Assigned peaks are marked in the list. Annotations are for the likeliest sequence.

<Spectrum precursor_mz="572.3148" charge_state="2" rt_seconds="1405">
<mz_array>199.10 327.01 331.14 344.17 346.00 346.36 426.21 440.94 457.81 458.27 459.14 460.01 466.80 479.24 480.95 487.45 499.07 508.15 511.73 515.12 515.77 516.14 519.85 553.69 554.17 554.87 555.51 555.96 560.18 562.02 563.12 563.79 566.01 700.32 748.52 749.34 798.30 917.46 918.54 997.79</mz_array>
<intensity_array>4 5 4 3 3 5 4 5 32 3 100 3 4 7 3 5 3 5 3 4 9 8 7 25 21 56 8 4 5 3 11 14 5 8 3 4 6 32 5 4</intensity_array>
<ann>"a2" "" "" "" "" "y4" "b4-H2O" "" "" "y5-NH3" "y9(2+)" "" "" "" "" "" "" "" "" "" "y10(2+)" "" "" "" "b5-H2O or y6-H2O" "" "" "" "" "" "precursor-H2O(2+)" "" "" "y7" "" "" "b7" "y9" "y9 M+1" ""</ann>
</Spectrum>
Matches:
- LIGC[+57.0215]KPEGAAK 98%
Modified residues: carbamidomethylation on C4
Calculated monoisotopic mass: 1142.6118 Da
Share of listed intensity explained: 47%
Backbone bonds with an ion: 4 of 10
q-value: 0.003
Observed mass: 1142.615 Da
Order taken from the database: G3-C4, K5-E7, G8-K11

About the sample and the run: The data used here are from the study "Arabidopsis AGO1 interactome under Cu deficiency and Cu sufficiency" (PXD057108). Species: Arabidopsis thaliana. Sample conditions: strain: Col-0; material: seedlings; time: 12 days growth; extract: Strep-Tactin affinity purification of TST-AGO1 complexes. Proteins were cut into peptides with trypsin. Run on Orbitrap Fusion, fragmented with CID. Low-resolution MS/MS; allow 0.5 m/z on fragment masses.